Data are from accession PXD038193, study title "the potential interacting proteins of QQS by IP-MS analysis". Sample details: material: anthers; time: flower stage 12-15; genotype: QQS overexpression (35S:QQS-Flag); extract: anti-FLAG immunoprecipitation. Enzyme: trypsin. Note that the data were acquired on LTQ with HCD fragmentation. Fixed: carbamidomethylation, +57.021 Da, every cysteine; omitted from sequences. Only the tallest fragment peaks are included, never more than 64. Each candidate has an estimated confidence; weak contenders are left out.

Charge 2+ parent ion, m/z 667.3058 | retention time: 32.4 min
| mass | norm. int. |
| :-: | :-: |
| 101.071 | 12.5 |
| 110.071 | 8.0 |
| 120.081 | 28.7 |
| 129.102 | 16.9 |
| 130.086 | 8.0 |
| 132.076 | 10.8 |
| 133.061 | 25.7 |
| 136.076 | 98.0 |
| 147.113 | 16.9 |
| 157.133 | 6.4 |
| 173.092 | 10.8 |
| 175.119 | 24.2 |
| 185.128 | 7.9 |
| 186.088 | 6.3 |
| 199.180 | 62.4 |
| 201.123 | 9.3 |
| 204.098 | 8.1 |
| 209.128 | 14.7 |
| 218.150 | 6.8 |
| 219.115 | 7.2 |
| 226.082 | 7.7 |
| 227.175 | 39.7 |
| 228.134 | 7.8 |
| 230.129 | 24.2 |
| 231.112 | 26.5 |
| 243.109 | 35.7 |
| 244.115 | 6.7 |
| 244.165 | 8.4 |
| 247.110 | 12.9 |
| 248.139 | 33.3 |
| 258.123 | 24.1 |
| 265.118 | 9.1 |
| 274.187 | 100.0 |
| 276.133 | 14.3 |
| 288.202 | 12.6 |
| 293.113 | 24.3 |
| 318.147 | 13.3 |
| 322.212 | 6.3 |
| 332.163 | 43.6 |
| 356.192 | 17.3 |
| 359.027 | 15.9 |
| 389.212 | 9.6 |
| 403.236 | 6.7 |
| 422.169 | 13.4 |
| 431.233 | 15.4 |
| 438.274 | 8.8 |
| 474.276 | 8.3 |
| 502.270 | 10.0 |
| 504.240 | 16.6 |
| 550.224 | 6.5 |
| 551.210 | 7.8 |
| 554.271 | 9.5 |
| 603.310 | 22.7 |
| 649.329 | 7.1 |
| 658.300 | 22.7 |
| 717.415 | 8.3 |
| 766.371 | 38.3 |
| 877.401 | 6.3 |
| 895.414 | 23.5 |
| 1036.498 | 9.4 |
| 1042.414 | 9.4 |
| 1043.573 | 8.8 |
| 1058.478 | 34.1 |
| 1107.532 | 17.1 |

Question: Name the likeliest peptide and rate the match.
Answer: QFYEYVDDVR
Certainty: 99%

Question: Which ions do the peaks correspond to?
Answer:
274.187 y2
136.076 imm(Y)
766.371 y6
1058.478 y8
248.139 a2
120.081 imm(F)
293.113 internal-YE
175.119 y1
258.123 b2-H2O
895.414 y7
603.310 y5
658.300 p-H2O 2+
504.240 y4
276.133 b2
422.169 b3-NH3
101.071 a1
389.212 y3
1042.414 b8-H2O
265.118 internal-YE-CO
551.210 b4-NH3
550.224 b4-H2O
877.401 y7-H2O